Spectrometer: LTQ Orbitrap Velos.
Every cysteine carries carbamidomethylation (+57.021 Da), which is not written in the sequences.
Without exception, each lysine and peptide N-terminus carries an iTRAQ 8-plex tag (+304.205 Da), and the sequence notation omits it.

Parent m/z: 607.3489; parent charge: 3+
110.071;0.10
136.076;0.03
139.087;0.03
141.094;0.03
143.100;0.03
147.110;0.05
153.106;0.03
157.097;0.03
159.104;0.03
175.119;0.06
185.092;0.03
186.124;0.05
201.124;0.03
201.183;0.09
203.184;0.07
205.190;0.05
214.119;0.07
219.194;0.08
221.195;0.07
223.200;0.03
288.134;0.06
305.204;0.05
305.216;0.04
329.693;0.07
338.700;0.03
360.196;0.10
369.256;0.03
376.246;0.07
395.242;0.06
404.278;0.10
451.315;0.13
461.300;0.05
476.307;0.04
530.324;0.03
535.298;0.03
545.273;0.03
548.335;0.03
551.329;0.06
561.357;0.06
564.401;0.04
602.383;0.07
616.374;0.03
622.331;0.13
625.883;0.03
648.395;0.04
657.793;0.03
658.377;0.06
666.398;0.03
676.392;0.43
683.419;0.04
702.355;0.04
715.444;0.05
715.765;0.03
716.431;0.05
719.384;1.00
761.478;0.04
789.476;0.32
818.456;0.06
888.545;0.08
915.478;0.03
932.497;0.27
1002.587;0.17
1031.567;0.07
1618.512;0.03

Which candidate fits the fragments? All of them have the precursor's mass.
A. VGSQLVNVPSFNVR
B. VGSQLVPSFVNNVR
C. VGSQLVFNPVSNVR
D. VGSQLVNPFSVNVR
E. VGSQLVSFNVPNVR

A, sequence VGSQLVNVPSFNVR. Matched b and y ions per candidate: 15 for A, 9 for B, 9 for C, 11 for D and 9 for E.

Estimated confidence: almost certain, 99%
Annotated peaks: y1 = 175.119; y4 = 535.298; y5 = 622.331; y6 = 719.384; y6++ = 360.196; y7 = 818.456; y8 = 932.497; y9 = 1031.567; b1 = 404.278; b2 = 461.300; b3 = 548.335; b4 = 676.392; b5 = 789.476; b6 = 888.545; b7 = 1002.587; y6-NH3 = 702.355; y8-NH3 = 915.478; b3-H2O = 530.324; b4-H2O = 658.377; a4 = 648.395; a5 = 761.478; int. PS-CO = 157.097; int. PS = 185.092; int. VN-CO = 186.124; int. VN = 214.119; int. PSFNV = 545.273; tag ion = 305.216